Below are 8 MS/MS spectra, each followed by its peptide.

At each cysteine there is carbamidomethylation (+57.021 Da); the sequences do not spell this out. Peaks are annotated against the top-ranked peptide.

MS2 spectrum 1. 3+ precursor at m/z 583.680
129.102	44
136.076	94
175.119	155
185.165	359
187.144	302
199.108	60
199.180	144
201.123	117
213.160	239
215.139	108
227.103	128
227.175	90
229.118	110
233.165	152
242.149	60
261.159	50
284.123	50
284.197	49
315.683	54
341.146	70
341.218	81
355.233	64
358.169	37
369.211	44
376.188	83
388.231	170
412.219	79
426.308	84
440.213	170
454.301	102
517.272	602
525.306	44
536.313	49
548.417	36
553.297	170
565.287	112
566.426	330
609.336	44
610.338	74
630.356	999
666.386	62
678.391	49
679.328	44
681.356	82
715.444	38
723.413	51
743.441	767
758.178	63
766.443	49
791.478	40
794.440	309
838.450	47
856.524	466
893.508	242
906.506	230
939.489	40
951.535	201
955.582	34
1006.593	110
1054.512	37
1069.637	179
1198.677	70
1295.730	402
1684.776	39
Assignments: 175.119 (y1 +R), 388.231 (y3 +NV), 517.272 (y4 +E), 630.356 (y5 +L), 315.683 (y5^2), 743.441 (y6 +L), 856.524 (y7 +L), 1069.637 (y10 +GGV), 1198.677 (y11 +E), 1295.730 (y12 +P), 213.160 (b2 +LV), 284.197 (b3 +A), 341.218 (b4 +G), 454.301 (b5 +L), 794.440 (b9), 893.508 (b10 +V), 1006.593 (b11 +L), 185.165 (a2), 426.308 (a5), 766.443 (a9), 199.108 (internal-PE-CO), 199.180 (internal-LL-CO), 227.103 (internal-PE), 227.175 (internal-LL), 242.149 (internal-AGL), 284.123 (internal-PEG), 341.146 (internal-PEGG), 440.213 (internal-PEGGV), 553.297 (internal-PEGGVL)
Sequence: LVAGLPEGGVLLLENVR
How sure: 99%
Theoretical neutral mass: 1748.0196 Da
Bond coverage: 13 of 16

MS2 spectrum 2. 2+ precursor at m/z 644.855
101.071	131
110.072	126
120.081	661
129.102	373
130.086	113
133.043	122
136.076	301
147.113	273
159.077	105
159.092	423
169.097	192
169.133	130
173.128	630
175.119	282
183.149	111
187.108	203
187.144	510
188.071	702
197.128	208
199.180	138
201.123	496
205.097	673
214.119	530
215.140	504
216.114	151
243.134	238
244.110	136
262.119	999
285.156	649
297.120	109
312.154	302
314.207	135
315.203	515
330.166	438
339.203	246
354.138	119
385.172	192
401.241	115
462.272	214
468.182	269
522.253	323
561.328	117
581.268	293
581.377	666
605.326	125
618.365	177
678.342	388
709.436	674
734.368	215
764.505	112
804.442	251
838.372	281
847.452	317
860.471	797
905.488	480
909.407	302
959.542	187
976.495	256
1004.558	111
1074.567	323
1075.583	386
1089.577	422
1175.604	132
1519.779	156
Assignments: 147.113 (y1 +K), 561.328 (y5), 860.471 (y8 +GEL), 959.542 (y9 +V), 1074.567 (y10 +D), 1175.604 (y11 +T), 215.140 (b2 +LT), 330.166 (b3 +D), 129.102 (y1-H2O), 130.086 (y1-NH3), 197.128 (b2-H2O), 312.154 (b3-H2O), 187.144 (a2)
Sequence: LTDVGELSDIVK
How sure: 99%
Theoretical neutral mass: 1287.6922 Da
Bond coverage: 6 of 11

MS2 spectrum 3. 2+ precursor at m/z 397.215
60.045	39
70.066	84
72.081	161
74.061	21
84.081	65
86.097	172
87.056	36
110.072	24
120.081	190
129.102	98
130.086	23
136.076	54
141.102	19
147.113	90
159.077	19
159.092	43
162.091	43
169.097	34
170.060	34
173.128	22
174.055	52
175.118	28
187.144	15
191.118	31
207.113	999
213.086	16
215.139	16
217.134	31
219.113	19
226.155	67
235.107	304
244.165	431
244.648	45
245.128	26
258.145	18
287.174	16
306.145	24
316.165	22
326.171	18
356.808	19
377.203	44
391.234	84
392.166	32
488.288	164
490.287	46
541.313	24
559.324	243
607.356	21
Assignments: 147.113 (y1 +K), 244.165 (y2 +P), 391.234 (y3 +F), 488.288 (y4 +P), 244.648 (y4^2), 559.324 (y5 +A), 235.107 (b2 +SF), 306.145 (b3 +A), 129.102 (y1-H2O), 130.086 (y1-NH3), 226.155 (y2-H2O), 60.045 (a1), 207.113 (a2), 141.102 (internal-AP-CO), 169.097 (internal-AP), 191.118 (internal-FA-CO), 217.134 (internal-PF-CO), 219.113 (internal-FA), 245.128 (internal-PF), 316.165 (internal-FAP), 70.066 (Imm-P), 84.081 (Imm-K-NH3), 120.081 (Imm-F)
Sequence: SFAPFPK
How sure: 99%
Theoretical neutral mass: 792.4170 Da
Bond coverage: 5 of 6

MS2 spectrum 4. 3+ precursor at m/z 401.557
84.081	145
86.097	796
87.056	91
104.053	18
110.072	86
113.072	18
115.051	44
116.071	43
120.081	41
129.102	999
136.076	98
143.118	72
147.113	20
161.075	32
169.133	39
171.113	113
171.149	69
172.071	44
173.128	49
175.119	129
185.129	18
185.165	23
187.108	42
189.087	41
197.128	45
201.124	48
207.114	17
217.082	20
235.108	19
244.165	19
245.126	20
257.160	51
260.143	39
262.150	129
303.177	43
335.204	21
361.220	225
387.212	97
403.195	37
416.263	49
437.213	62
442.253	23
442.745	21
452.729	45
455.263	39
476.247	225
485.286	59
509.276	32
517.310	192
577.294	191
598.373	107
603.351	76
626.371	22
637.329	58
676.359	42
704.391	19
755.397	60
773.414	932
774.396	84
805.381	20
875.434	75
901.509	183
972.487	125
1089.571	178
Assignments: 175.119 (y1 +R), 262.150 (y2 +S), 361.220 (y3 +V), 476.247 (y4 +D), 577.294 (y5 +T), 676.359 (y6 +V), 773.414 (y7 +P), 387.212 (y7^2), 901.509 (y8 +K), 1089.571 (y10 +GM), 171.113 (b2 +LG), 626.371 (b6), 245.126 (y2-NH3), 755.397 (y7-H2O), 442.253 (y8-H2O^2), 442.745 (y8-NH3^2), 207.114 (b4-NH3^2), 143.118 (a2), 598.373 (a6), 169.133 (internal-PV-CO), 173.128 (internal-VT-CO), 187.108 (internal-VS), 189.087 (internal-TD-CO), 197.128 (internal-PV), 201.124 (internal-VT), 217.082 (internal-TD), 260.143 (internal-MK), 84.081 (Imm-K-NH3), 86.097 (Imm-L/I), 104.053 (Imm-M)
Sequence: LGMKPVTDVSR
How sure: 99%
Theoretical neutral mass: 1201.6489 Da
Bond coverage: 10 of 10

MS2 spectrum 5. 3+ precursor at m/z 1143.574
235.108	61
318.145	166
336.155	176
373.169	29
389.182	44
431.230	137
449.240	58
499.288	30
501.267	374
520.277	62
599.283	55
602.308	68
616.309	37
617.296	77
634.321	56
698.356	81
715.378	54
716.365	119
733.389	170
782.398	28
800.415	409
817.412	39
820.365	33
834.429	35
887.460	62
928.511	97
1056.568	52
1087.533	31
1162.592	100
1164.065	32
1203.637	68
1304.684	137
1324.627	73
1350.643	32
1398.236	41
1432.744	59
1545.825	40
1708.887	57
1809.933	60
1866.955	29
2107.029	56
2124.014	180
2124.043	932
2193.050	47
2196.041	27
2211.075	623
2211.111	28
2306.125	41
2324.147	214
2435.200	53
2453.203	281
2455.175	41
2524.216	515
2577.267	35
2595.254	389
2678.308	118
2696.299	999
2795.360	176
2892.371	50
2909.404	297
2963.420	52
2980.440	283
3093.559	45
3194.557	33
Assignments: 501.267 (y4), 602.308 (y5 +T), 800.415 (y7 +PT), 928.511 (y8 +K), 1056.568 (y9 +Q), 1203.637 (y10 +F), 1304.684 (y11 +T), 1432.744 (y12 +Q), 1545.825 (y13 +L), 1708.887 (y14 +Y), 1809.933 (y15 +T), 1866.955 (y16 +G), 2124.043 (y18 +PC), 2211.075 (y19 +S), 2324.147 (y20 +L), 1162.592 (y20^2), 2453.203 (y21 +E), 2524.216 (y22 +A), 2595.254 (y23 +A), 2696.299 (y24 +T), 2795.360 (y25 +V), 2909.404 (y26 +N), 2980.440 (y27 +A), 3093.559 (y28 +I), 235.108 (b2 +SF), 336.155 (b3 +T), 449.240 (b4 +I), 520.277 (b5 +A), 634.321 (b6 +N), 733.389 (b7 +V), 834.429 (b8 +T), 782.398 (y7-H2O), 2193.050 (y19-H2O), 2306.125 (y20-H2O), 2435.200 (y21-H2O), 2577.267 (y23-H2O), 2678.308 (y24-H2O), 2963.420 (y27-NH3), 318.145 (b3-H2O), 431.230 (b4-H2O), 616.309 (b6-H2O), 617.296 (b6-NH3), 715.378 (b7-H2O), 716.365 (b7-NH3), 817.412 (b8-NH3), 887.460 (b9-H2O), 1087.533 (b11-H2O), 2107.029 (b20-H2O), 373.169 (internal-TAAE)
Sequence: SFTIANVTAAELSPCGTYLQTFQKPTTPQEK
How sure: 99%
Theoretical neutral mass: 3427.6970 Da
Bond coverage: 24 of 30

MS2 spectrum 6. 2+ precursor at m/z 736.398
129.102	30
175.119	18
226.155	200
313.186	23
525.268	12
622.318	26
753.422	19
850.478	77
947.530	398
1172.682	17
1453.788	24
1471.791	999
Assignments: 175.119 (y1 +R), 753.422 (y7), 850.478 (y8 +P), 947.530 (y9 +P), 1172.682 (y11 +PK), 525.268 (b5), 622.318 (b6 +P), 1471.791 (prec), 313.186 (internal-SPK)
Sequence: [-17.0265]-QTSPKPPPSPSPLR
How sure: 90%
Theoretical neutral mass: 1470.7831 Da
Bond coverage: 5 of 13

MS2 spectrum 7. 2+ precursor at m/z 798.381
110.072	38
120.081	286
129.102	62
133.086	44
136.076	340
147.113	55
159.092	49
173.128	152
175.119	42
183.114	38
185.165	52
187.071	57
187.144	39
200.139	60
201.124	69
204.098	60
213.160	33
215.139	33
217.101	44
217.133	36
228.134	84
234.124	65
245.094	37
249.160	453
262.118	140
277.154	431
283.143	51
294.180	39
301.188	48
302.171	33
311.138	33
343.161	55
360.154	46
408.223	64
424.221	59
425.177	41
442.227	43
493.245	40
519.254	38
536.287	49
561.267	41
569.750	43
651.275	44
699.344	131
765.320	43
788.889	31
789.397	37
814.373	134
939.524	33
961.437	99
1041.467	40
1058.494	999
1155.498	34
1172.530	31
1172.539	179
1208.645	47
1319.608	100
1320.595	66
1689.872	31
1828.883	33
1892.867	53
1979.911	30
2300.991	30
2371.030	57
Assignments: 147.113 (y1 +K), 294.180 (y2 +F), 408.223 (y3 +N), 536.287 (y4 +Q), 699.344 (y5 +Y), 814.373 (y6 +D), 961.437 (y7 +F), 1058.494 (y8 +P), 1172.539 (y9 +N), 1319.608 (y10 +F), 277.154 (b2 +LY), 424.221 (b3 +F), 129.102 (y1-H2O), 519.254 (y4-NH3), 1041.467 (y8-NH3), 1155.498 (y9-NH3), 249.160 (a2), 234.124 (internal-FN-CO), 262.118 (internal-FN), 283.143 (internal-YF-CO), 311.138 (internal-YF), 360.154 (internal-PFD), 651.275 (internal-PFDYQ), 765.320 (internal-PFDYQN), 120.081 (Imm-F), 136.076 (Imm-Y)
Sequence: LYFNPFDYQNFK
How sure: 99%
Theoretical neutral mass: 1594.7456 Da
Bond coverage: 10 of 11

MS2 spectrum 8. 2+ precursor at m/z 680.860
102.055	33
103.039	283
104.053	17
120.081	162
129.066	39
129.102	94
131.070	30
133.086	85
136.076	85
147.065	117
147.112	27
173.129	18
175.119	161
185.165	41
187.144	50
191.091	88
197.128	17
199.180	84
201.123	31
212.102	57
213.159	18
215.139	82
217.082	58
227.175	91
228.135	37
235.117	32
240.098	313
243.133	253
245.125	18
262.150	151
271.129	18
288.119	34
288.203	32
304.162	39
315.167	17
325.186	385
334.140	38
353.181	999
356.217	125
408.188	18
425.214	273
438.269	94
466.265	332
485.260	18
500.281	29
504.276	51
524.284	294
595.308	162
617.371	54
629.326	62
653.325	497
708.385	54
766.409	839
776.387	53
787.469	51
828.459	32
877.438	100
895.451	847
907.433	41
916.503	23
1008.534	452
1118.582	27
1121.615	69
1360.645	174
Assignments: 175.119 (y1 +R), 262.150 (y2 +S), 425.214 (y3 +Y), 524.284 (y4 +V), 653.325 (y5 +E), 766.409 (y6 +L), 895.451 (y7 +E), 1008.534 (y8 +L), 1121.615 (y9 +I), 240.098 (b2 +[-17.0265]-QQ), 353.181 (b3 +I), 466.265 (b4 +L), 595.308 (b5 +E), 708.385 (b6 +L), 245.125 (y2-NH3), 408.188 (y3-NH3), 877.438 (y7-H2O), 212.102 (a2), 325.186 (a3), 438.269 (a4), 199.180 (internal-IL-CO), 215.139 (internal-LE-CO), 227.175 (internal-IL), 243.133 (internal-LE), 356.217 (internal-ILE), 485.260 (internal-LELE), 102.055 (Imm-E), 136.076 (Imm-Y)
Sequence: [-17.0265]-QQILELEVYSR
How sure: 99%
Theoretical neutral mass: 1359.7034 Da
Bond coverage: 9 of 10

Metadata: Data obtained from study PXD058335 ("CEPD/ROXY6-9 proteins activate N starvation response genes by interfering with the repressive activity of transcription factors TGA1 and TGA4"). The origin of the sample is Arabidopsis thaliana. Proximity labeling (TurboID) was used to identify proteins near the glutaredoxin-like protein ROXY9/CEPD in Arabidopsis roots, to understand how CEPDs activate nitrogen starvation response genes through TGA1/TGA4 transcription factors. Roots from UBQ10:HA2-TurboID-ROXY9 lines (cepd quadruple mutant background) and a UBQ10:HA2-TurboID control line, grown under full-nutrition or full-to-low nitrogen transfer regimes, were biotin-labeled in 4 independent experiments. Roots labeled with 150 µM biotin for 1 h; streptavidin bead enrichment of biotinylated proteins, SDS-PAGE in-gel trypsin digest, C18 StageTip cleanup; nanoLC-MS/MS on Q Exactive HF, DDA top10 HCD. Digestion protease: trypsin. Data were collected on Q Exactive HF. The software merged each recognised isotope cluster into one peak at charge 1.